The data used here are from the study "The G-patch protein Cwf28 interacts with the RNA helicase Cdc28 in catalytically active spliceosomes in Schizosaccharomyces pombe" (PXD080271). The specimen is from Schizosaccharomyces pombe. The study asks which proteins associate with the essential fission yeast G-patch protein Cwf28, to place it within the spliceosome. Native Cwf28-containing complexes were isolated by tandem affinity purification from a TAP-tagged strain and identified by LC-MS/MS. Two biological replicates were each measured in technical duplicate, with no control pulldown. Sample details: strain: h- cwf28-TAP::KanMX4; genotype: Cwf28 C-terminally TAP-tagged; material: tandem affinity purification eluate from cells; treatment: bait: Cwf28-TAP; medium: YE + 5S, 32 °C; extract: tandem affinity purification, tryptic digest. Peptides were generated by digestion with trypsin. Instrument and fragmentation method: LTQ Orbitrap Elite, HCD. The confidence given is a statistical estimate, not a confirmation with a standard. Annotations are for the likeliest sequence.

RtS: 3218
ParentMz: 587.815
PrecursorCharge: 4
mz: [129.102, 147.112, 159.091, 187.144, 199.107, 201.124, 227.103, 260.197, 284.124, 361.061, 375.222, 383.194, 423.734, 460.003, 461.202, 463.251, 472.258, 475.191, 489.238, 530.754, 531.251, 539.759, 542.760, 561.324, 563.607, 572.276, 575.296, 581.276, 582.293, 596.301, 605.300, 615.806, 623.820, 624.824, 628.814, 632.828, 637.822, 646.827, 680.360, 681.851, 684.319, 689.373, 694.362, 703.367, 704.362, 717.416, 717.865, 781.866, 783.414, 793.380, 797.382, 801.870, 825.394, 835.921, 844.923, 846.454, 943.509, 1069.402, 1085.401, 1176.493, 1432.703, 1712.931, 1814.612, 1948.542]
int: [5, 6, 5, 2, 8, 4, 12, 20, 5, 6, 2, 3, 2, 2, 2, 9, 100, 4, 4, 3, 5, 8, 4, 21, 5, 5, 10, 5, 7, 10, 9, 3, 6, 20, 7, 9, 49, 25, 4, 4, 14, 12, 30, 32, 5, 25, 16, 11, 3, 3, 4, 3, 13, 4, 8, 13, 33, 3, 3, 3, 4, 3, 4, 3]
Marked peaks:
y(1) +K 147.112
y(2) +I 260.197
y(3) +D 375.222
y(5) +SV 561.324
y(7) +GV 717.416
y(8) +E 846.454
y(8)²⁺ 423.734
y(9) +P 943.509
y(9)²⁺ 472.258
b(5) 605.300
b(8)²⁺ +KDE 489.238
b(9)²⁺ +T 539.759
b(10)²⁺ +L 596.301
b(11)²⁺ +T 646.827
b(12)²⁺ +I 703.367
b(15)²⁺ +PEG 844.923
y(1)-H2O 129.102
y(9)-H2O²⁺ 463.251
b(9)-H2O²⁺ 530.754
b(9)-NH3²⁺ 531.251
b(11)-H2O²⁺ 637.822
b(12)-H2O²⁺ 694.362
b(15)-H2O²⁺ 835.921
precursor³⁺ 783.414
internal PE-CO 199.107
internal PE 227.103
internal PEG 284.124
internal PEGV 383.194
Possible sequences:
- GRDIYKDETLTIPEGVSVDIK 99%
Modified residues: none | Chemical formula: C103H170N26O36 | Bonds covered: 13 of 20 | Species: Schizosaccharomyces pombe